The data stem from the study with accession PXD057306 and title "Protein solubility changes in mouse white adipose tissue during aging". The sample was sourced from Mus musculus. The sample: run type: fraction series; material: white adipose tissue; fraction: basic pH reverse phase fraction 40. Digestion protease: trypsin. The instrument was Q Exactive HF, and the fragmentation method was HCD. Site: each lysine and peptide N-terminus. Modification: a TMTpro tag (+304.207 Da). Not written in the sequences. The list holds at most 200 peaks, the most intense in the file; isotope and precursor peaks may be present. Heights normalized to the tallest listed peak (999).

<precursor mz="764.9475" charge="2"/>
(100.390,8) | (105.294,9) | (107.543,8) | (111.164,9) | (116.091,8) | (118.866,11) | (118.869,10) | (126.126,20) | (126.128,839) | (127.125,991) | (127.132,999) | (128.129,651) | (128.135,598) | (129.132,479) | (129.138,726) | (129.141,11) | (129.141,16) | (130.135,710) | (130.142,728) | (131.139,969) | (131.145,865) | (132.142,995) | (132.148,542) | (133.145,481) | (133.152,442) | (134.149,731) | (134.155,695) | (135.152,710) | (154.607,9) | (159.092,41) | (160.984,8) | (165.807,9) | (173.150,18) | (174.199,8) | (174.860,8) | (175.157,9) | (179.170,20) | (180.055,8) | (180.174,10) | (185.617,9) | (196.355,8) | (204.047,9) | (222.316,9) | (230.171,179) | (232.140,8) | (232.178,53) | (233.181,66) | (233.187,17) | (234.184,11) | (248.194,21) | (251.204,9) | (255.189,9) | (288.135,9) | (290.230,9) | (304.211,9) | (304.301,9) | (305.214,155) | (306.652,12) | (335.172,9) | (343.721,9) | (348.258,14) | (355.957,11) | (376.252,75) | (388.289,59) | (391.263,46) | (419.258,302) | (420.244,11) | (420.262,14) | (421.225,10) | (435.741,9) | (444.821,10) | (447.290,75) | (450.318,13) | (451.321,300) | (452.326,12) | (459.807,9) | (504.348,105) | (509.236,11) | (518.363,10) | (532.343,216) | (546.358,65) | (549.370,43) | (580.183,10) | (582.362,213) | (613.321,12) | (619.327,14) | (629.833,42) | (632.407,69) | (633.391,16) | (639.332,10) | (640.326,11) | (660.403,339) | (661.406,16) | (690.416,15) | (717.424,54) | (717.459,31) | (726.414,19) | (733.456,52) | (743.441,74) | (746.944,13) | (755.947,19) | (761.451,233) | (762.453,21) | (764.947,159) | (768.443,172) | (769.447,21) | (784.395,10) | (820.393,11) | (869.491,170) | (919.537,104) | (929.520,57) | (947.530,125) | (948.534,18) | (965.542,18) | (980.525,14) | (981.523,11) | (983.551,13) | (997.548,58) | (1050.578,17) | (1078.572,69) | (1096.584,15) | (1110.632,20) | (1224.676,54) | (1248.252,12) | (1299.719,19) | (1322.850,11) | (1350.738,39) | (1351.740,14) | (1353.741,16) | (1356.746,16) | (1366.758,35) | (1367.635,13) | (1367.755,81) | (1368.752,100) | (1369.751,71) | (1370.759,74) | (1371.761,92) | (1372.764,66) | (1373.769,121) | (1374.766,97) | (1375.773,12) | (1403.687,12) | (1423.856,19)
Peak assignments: 126.126 reporter ion, 126.128 reporter ion, 127.125 reporter ion, 127.132 reporter ion, 128.129 reporter ion, 128.135 reporter ion, 129.132 reporter ion, 129.138 reporter ion, 129.141 reporter ion, 129.141 reporter ion, 130.135 reporter ion, 130.142 reporter ion, 131.139 reporter ion, 131.145 reporter ion, 132.142 reporter ion, 132.148 reporter ion, 133.145 reporter ion, 133.152 reporter ion, 134.149 reporter ion, 134.155 reporter ion, 135.152 reporter ion, 159.092 W immonium, 288.135 internal TW, 305.214 cleaved tag, 391.263 a(1), 419.258 b(1), 420.262 b(1)+i, 451.321 y(1), 452.326 y(1)+i, 504.348 a(2), 532.343 b(2), 582.362 y(2), 632.407 a(3), 660.403 b(3), 661.406 b(3)+i, 733.456 a(4), 743.441 b(4)-18, 755.947 precursor-18^2, 761.451 b(4), 762.453 b(4)+i, 764.947 precursor^2, 768.443 y(3), 769.447 y(3)+i, 869.491 y(4), 919.537 a(5), 929.520 b(5)-18, 947.530 b(5), 948.534 b(5)+i, 980.525 y(5)-17, 981.523 y(5)-17+i, 997.548 y(5), 1050.578 a(6), 1078.572 b(6), 1110.632 y(6)
Possible identities:
  NLQTWMK (prob. 0.99)
PTMs: only the fixed ones
Molecular formula: C57[13C]14H115N13[15N]4O17S
Mass error: +5.0 ppm
Intensity explained: 87%
Bond coverage: 6 of 6
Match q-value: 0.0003
Residues whose order the peaks leave open: none